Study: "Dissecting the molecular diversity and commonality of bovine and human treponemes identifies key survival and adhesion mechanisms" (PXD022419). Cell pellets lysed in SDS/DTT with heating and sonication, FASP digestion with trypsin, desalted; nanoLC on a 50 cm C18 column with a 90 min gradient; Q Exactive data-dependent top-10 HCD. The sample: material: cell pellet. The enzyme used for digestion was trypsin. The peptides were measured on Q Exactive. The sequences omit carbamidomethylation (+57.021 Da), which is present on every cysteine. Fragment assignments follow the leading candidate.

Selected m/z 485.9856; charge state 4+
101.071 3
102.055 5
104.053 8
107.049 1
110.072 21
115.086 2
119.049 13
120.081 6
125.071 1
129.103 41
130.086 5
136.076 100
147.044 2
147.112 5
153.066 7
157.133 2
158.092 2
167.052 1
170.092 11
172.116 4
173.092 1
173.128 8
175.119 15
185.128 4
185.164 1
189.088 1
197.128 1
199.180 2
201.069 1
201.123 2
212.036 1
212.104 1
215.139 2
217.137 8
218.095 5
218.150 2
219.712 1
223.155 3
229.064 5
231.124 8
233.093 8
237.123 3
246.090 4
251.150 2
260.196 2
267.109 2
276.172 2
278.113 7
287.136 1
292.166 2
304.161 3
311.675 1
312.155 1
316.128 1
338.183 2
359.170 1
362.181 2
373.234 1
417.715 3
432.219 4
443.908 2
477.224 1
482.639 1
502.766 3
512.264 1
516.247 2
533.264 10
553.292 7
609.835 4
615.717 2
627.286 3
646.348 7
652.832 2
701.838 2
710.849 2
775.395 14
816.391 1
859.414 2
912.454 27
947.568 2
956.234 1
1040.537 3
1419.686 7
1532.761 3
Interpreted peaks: 101.071 = imm. Q, 102.055 = imm. E, 104.053 = imm. M, 110.072 = imm. H, 136.076 = imm. Y, 158.092 = y1-17, 175.119 = y1, 197.128 = int. LT-18, 215.139 = int. LT, 218.095 = int. NM-28, 246.090 = int. NM, 267.109 = int. HE, 278.113 = b2, 287.136 = y2-17, 292.166 = int. YK, 304.161 = y2, 432.219 = y3, 512.264 = y8-17^2, 516.247 = y4-17, 533.264 = y4, 646.348 = y5, 652.832 = y10^2, 701.838 = y11-17^2, 775.395 = y6, 912.454 = y7, 1040.537 = y8, 1419.686 = y11, 1532.761 = y12
Rank 1: YNMIDTYKHELTQER
P(correct): 99%
Mods: none; Mass error: +1.8 ppm; Bonds covered: 12 of 14; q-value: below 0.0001; Neutral mass: 1939.913 Da; Order not shown by the fragments: Y1-N2, T6-Y7